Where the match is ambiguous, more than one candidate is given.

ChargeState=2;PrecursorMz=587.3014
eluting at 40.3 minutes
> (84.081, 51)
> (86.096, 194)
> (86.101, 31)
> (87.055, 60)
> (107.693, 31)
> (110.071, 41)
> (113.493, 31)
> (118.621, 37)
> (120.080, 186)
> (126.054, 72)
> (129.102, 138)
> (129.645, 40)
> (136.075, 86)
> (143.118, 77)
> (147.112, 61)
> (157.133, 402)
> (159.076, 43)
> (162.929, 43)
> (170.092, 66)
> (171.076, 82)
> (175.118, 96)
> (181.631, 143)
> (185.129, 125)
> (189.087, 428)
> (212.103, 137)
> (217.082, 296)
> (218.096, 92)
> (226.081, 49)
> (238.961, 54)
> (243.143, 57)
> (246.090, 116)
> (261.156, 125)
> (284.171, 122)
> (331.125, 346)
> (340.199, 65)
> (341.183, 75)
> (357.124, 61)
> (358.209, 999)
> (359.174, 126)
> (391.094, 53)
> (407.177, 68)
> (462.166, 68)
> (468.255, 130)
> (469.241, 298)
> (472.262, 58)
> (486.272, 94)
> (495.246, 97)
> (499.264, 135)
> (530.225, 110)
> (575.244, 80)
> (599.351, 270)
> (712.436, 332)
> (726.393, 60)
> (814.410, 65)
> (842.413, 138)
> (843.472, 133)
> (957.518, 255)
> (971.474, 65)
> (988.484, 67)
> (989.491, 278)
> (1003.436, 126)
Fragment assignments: y1 +K = 147.112, y2 +N = 261.156, y3 +P = 358.209, y4 +Q = 486.272, y5 +L = 599.351, y6 +L = 712.436, y7 +M = 843.472, y8 +N = 957.518, b2 +SE = 217.082, b3 +N = 331.125, b4 +M = 462.166, b5 +L = 575.244, y1-H2O = 129.102, y2-H2O = 243.143, y3-H2O = 340.199, y3-NH3 = 341.183, y4-H2O = 468.255, y4-NH3 = 469.241, a2 = 189.087, int. PN = 212.103, int. NM-CO = 218.096, int. NM = 246.090, int. NML = 359.174, int. NMLL = 472.262, imm(K-NH3) = 84.081, imm(L/I) = 86.096, imm(N) = 87.055
Candidate sequences:
1) SENMLLQPNK	secure, 99%
Molecular formula: C49H84N14O17S
Calculated mass: 1172.5860 Da
Bonds covered: 8 of 9

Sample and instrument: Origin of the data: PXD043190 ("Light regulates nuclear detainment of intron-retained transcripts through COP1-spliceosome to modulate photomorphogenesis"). Species sampled: Arabidopsis thaliana. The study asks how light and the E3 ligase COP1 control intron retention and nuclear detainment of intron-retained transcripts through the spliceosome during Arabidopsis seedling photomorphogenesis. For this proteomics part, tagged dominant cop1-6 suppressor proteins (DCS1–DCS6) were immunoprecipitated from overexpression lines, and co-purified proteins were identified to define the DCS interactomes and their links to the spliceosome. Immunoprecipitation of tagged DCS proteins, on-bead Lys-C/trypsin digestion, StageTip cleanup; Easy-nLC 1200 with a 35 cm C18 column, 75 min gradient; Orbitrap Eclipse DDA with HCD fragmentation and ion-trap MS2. The peptides come from proteins digested with trypsin. The peptide ions were fragmented by HCD.